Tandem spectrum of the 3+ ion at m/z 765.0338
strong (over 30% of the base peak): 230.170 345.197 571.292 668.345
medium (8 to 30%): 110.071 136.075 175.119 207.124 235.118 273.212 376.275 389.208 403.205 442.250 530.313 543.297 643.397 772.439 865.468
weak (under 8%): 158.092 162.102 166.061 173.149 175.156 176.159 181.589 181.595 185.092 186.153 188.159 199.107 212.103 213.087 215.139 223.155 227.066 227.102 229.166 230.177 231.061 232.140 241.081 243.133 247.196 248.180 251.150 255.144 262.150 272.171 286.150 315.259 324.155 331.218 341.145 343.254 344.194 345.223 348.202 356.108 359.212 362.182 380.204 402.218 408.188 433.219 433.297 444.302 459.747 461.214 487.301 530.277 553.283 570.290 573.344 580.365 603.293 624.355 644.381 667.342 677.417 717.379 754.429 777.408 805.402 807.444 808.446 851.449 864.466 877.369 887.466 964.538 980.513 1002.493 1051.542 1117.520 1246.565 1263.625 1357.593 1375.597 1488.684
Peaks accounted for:
376.28: y(1) +K(+229.16)
433.30: y(2) +G
530.31: y(3) +D(-18.01)
643.40: y(4) +L
772.44: y(5) +E
887.47: y(6) +D
1002.49: y(7) +D
1117.52: y(8) +D
1246.57: y(9) +E
1375.60: y(10) +E
1488.68: y(11) +L
345.20: b(1) +(+229.16)-D
442.25: b(2) +P
571.29: b(3) +E
668.35: b(4) +P
805.40: b(5) +H
403.21: b(5)^2
459.75: b(6)^2 +L
754.43: y(5)-H2O
1357.59: y(10)-H2O
553.28: b(3)-H2O
543.30: a(3)
777.41: a(5)
199.11: int PE-CO
207.12: int PH-CO
215.14: int LE-CO
223.16: int HL-CO
227.10: int PE
231.06: int DD
235.12: int PH
243.13: int LE
251.15: int HL
324.16: int PEP
348.20: int PHL
461.21: int PEPH
110.07: immonium H
230.17: whole tag
Putative peptide: (+229.16)-DPEPHLEEDDDELD(-18.01)GK(+229.16) - strong, 90%
PTMs: a TMT 6/10/11-plex tag on the N-terminus, dehydration on D14 and a TMT 6/10/11-plex tag on K16 | Formula: C92[13C]8H151N21[15N]2O38 | Theoretical neutral mass: 2292.0799 Da | Error: -0.2 ppm | Intensity explained: 67% | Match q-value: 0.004 | Organism: Sus scrofa | Observed mass: 2292.080 Da

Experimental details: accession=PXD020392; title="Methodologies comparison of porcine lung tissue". Sample origin: Sus scrofa domesticus. Conditions of this sample: material: lung tissue; tmt mix: control and hydrogen sulfide inhalation lung samples; fraction: fraction 4. Proteolytic enzyme: trypsin. Recorded with HCD fragmentation (instrument: Orbitrap Fusion Lumos).